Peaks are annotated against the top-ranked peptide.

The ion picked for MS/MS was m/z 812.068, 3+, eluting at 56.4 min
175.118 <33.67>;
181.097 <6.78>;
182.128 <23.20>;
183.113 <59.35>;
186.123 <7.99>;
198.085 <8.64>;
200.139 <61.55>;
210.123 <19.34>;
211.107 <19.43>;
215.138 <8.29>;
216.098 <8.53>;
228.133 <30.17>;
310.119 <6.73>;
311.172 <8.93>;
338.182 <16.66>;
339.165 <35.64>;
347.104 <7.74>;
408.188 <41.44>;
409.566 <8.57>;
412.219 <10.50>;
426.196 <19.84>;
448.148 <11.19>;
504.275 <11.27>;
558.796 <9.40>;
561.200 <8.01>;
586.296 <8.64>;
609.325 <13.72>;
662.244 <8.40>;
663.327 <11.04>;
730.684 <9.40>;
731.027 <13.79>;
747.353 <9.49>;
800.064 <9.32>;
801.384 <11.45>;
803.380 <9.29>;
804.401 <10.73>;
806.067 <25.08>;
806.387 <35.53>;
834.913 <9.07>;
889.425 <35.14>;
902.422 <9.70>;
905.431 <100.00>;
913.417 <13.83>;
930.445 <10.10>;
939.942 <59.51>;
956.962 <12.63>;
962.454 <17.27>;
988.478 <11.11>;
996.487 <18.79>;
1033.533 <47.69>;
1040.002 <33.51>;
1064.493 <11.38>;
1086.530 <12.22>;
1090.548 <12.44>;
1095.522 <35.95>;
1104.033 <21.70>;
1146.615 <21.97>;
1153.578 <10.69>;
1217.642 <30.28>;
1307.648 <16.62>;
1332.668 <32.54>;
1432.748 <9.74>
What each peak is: 175.118 y1 +R; 504.275 y4 +SLE; 747.353 y6 +NE; 905.431 y8 +GT; 1033.533 y9 +K; 1146.615 y10 +L; 1217.642 y11 +A; 609.325 y11++; 1332.668 y12 +D; 889.425 y15++ +C[Carbamidomethyl]E[Carbamidomethyl]V; 939.942 y16++ +T; 996.487 y17++ +L; 1040.002 y18++ +S; 1104.033 y19++ +Q; 1153.578 y20++ +V; 228.133 b2 +QV; 1095.522 y19-NH3++; 210.123 b2-H2O; 211.107 b2-NH3; 338.182 b3-H2O; 339.165 b3-NH3; 426.196 b4-NH3; 956.962 b17-H2O++; 200.139 a2; 806.067 prec-H2O+++; 806.387 prec-NH3+++; 186.123 internal KG; 198.085 internal QS-H2O; 215.138 internal LT; 216.098 internal QS; 347.104 internal C[Carbamidomethyl]E[Carbamidomethyl]; 448.148 internal TC[Carbamidomethyl]E[Carbamidomethyl]
Candidate: QVQSLTC[Carbamidomethyl]E[Carbamidomethyl]VDALKGTNESLER (moderate, 70%)
Precursor neutral mass: 2433.182 Da

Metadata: Organism of origin: Mus musculus. Sample details: strain: C57BL/6; material: forebrain; time: postnatal day 0; genotype: wild type; treatment: Ythdf2 antibody pull-down; extract: co-immunoprecipitation, in-gel digest. The proteins underwent trypsin digestion. These are HCD spectra acquired on Q Exactive Plus.